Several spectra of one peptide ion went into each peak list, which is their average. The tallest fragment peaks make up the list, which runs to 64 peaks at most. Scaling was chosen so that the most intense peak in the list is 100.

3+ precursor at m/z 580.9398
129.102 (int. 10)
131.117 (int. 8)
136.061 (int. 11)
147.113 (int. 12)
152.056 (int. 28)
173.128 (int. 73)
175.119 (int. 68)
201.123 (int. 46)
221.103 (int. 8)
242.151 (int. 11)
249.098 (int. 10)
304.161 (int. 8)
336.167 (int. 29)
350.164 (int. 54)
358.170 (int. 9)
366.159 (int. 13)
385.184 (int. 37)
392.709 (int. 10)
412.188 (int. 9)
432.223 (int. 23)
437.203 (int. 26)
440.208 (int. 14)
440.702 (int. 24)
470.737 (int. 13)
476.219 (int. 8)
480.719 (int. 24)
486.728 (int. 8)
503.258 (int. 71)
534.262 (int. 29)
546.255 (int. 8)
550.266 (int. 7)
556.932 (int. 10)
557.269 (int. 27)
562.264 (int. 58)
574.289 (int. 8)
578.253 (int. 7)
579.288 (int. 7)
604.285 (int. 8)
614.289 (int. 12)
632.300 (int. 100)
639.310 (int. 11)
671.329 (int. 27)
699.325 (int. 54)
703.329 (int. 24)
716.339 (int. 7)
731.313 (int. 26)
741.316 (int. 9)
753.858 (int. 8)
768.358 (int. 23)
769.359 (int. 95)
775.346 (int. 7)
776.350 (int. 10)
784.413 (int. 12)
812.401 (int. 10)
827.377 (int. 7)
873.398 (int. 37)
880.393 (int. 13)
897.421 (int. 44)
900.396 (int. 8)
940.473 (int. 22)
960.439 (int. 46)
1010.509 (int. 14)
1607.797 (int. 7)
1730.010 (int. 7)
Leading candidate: RF(diox)EEHLQHEAQER
Est. probability: 0.99
Modifications: dioxidation on F2; Formula: C72H109N25O26; Theoretical neutral mass: 1739.7976 Da; Explained intensity: 45%; Backbone bonds with an ion: 10 of 12; From protein: Universal stress protein UP12 (uspG, P39177); Protein's organism: Escherichia coli
Annotated peaks:
175.12: y1
304.16: y2
432.22: y3
503.26: y4
632.30: y5
769.36: y6
385.18: y6++
897.42: y7
1010.51: y8
574.29: y9++
703.33: y11++
336.17: b2
731.31: b5
366.16: b5++
486.73: b7++
614.29: y5-H2O
880.39: y7-NH3
440.21: y7-H2O++
440.70: y7-NH3++
827.38: b6-NH3
546.26: b8-H2O++
775.35: b12-NH3++
242.15: internal LQ

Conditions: Sample: Escherichia coli. Fragmentation = HCD.